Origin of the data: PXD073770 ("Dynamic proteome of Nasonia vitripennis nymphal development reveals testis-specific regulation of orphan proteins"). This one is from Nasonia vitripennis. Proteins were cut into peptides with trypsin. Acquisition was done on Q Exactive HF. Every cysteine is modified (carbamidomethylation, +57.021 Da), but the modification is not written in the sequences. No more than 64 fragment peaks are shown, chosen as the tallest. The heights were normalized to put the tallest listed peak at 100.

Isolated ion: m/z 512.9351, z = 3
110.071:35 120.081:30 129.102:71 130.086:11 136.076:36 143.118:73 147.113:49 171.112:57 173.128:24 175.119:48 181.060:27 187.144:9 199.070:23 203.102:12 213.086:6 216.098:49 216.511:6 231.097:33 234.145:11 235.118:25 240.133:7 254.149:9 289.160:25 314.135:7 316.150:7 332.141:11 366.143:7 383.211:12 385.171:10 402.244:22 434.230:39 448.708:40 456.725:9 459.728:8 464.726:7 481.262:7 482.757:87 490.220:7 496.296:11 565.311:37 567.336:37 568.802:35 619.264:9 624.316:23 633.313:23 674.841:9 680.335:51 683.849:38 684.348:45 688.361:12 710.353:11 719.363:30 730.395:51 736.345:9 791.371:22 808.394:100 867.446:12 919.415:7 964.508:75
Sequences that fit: {"VATETAPHYALAHR": "99%"}
Modified residues: none
Chemical formula: C68H105N21O20
Monoisotopic mass: 1535.7845 Da
Mass error: -0.7 ppm
Explained intensity: 56%
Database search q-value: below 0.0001
Taxon: Nasonia vitripennis
Neutral mass: 1535.783 Da
Stretches of unproven order: T5-A6, A12-H13
What each peak is:
- immonium H, 110.071
- immonium Y, 136.076
- a2, 143.118
- b2, 171.112
- y1, 175.119
- internal TE-CO, 203.102
- internal TE-H2O, 213.086
- internal TE, 231.097
- internal PH, 235.118
- b3-H2O, 254.149
- internal TET-H2O, 314.135
- internal TET, 332.141
- y3, 383.211
- y7 2+, 434.230
- y8 2+, 482.757
- y4, 496.296
- y5, 567.336
- y10 2+, 568.802
- y11-H2O 2+, 624.316
- y11 2+, 633.313
- y12-H2O 2+, 674.841
- y12 2+, 683.849
- y12 2+ iso1, 684.348
- y13-H2O 2+, 710.353
- y13 2+, 719.363
- y6, 730.395
- y7, 867.446
- y8, 964.508